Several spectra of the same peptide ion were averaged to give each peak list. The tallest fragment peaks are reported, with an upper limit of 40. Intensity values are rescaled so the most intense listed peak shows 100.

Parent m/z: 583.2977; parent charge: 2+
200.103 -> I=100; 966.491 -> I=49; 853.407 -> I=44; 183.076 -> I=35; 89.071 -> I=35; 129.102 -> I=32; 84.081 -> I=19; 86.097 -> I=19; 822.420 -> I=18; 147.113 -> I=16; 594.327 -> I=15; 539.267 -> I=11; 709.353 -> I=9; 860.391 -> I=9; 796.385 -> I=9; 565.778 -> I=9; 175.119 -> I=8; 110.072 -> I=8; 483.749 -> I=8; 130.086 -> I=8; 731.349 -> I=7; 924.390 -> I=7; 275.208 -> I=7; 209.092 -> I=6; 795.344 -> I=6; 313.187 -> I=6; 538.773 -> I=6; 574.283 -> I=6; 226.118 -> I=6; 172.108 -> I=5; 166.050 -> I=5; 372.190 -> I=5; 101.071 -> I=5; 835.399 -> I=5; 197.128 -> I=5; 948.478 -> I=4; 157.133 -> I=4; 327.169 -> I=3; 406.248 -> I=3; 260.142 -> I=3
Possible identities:
1. AQLGSN(deam)STMKK: 99%
Monoisotopic mass: 1164.5809 Da
Intensity explained: 74%
Protein: Carbamoyl phosphate synthase large chain (carB, P00968)
Protein positions: 931-941
Organism: Escherichia coli
Order taken from the database: A1-Q2, S7-T8
Fragment assignments: 84.081 [immonium K-NH3], 86.097 [immonium L/I], 101.071 [immonium Q], 129.102 [y(1)-H2O], 130.086 [y(1)-NH3], 147.113 [y(1)], 172.108 [a(2)], 183.076 [b(2)-NH3], 200.103 [b(2)], 260.142 [internal-MK], 275.208 [y(2)], 313.187 [b(3)], 406.248 [y(3)], 483.749 [y(9) 2+], 538.773 [y(10)-H2O 2+], 539.267 [y(10)-NH3 2+], 594.327 [y(5)], 709.353 [y(6)], 796.385 [y(7)], 835.399 [y(8)-H2O], 853.407 [y(8)], 948.478 [y(9)-H2O], 966.491 [y(9)]

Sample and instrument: Sample organism: Escherichia coli. Fragmentation was done with HCD.